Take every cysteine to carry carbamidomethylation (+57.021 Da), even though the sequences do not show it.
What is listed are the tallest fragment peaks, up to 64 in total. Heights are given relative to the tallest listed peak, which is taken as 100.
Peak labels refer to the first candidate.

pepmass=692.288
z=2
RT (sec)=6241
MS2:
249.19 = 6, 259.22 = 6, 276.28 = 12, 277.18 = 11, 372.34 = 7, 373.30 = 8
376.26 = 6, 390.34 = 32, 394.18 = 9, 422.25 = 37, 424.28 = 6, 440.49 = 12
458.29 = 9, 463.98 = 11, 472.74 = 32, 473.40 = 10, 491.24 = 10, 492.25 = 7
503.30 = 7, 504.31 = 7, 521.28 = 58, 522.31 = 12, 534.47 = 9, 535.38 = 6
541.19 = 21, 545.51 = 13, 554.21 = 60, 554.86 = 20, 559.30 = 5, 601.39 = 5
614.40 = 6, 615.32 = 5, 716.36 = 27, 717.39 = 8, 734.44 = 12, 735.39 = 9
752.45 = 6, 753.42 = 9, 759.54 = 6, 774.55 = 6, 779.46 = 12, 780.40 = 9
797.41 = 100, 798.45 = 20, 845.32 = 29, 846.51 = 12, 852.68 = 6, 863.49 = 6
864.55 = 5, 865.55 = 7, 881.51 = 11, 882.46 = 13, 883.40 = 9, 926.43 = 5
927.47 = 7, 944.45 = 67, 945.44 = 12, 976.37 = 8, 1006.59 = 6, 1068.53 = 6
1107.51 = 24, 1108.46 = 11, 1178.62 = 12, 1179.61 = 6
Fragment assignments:
- y6, 797.41
- y7, 944.45
- y8^2, 554.21
- y4, 521.28
- b3-18, 422.25
- y3, 390.34
- y7^2, 472.74
- b6-18, 845.32
- b5-18, 716.36
- y8, 1107.51
- y6+i, 798.45
- y8-18^2, 545.51
- y2, 276.28
- b5, 734.44
- y7+i, 945.44
- b6-18+i, 846.51
- y6-18, 779.46
- y4+i, 522.31
- y7-18^2, 463.98
- b2, 277.18
- y3-17, 373.30
- b7-18, 976.37
- y4-17, 504.31
- y3-18, 372.34
- y7-17, 927.47
- y4-18, 503.30
- b6, 863.49
- a2, 249.19
- a4, 559.30
- y7-18, 926.43
Best match: EFYFM[Oxidation]EMNTR (99%)
Modified residues: oxidation on M5; Residues the ladder does not order: E1-F2, T9-R10

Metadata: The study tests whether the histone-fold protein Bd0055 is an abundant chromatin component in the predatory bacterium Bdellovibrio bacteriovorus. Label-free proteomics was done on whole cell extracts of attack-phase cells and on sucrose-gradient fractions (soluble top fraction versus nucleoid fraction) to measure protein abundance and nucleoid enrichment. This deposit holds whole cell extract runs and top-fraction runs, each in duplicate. Recorded for this sample: organism: Bdellovibrio bacteriovorus; material: cells; extract: sucrose gradient top fraction (soluble cytosolic proteins); method: LTQ Orbitrap Velos, CID, 120 min stepped gradient. Digestion protease: trypsin. Fragmentation was carried out by CID. Fragment m/z values are accurate only to about 0.5.